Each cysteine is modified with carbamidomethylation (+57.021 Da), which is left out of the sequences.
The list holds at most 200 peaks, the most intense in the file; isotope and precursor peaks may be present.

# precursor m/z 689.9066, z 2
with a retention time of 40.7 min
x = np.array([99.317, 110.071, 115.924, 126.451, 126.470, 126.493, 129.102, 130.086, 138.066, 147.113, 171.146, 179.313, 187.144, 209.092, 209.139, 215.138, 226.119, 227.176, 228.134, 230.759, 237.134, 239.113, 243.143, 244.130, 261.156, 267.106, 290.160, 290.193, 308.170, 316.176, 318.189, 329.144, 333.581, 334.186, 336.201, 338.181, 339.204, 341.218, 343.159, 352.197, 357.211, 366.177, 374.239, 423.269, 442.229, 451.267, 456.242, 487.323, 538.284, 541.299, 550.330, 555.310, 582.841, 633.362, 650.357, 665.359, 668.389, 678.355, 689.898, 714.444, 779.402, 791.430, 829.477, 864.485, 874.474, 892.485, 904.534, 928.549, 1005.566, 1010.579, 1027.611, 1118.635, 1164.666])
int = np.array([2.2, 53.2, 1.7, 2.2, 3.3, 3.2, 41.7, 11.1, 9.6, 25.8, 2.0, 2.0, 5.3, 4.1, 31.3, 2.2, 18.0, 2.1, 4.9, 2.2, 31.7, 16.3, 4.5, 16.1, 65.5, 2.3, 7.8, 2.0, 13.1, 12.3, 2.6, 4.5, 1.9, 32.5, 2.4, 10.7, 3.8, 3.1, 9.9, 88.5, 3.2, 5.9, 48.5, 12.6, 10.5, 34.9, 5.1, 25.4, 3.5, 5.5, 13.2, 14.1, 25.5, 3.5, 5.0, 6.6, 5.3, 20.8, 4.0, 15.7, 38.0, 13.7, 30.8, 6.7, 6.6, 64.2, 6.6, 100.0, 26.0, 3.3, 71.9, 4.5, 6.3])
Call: LTHVVDNIILNK
Reliability: 99%
Calculated mass: 1377.7980 Da; Precursor error: +0.5 ppm; Explained intensity: 84%; Backbone bonds with an ion: 11 of 11; Protein's organism: Sordaria macrospora; Measured neutral mass: 1377.799 Da
Fragment ions:
ion	m/z
Imm-H	110.071
y1-H2O	129.102
y1-NH3	130.086
y1	147.113
a2	187.144
HV-CO internal	209.139
b2	215.138
II internal	227.176
NI internal	228.134
HV internal	237.134
TH internal	239.113
y2-H2O	243.143
y2-NH3	244.130
y2	261.156
VDN internal	329.144
b3-H2O	334.186
HVV internal	336.201
THV internal	338.181
NII internal	341.218
DNI internal	343.159
b3	352.197
y3-NH3	357.211
y3	374.239
a4	423.269
VDNI internal	442.229
b4	451.267
DNII internal	456.242
y4	487.323
b5	550.330
y10(2+)	582.841
y11(2+)	633.362
b6	665.359
y6	714.444
b7	779.402
y7	829.477
b8-H2O	874.474
b8	892.485
y8	928.549
b9	1005.566
y9-NH3	1010.579
y9	1027.611
y10	1164.666

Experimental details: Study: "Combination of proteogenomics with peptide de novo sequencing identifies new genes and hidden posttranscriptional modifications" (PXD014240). This sample is of Sordaria macrospora origin. Sample details: strain: R19027 (wild type); genotype: wild type; genome: PRJNA391581; material: mycelium; time: 7 days; medium: BMM liquid medium; method: trypsin digestion, pH 8. Protein cleavage by trypsin.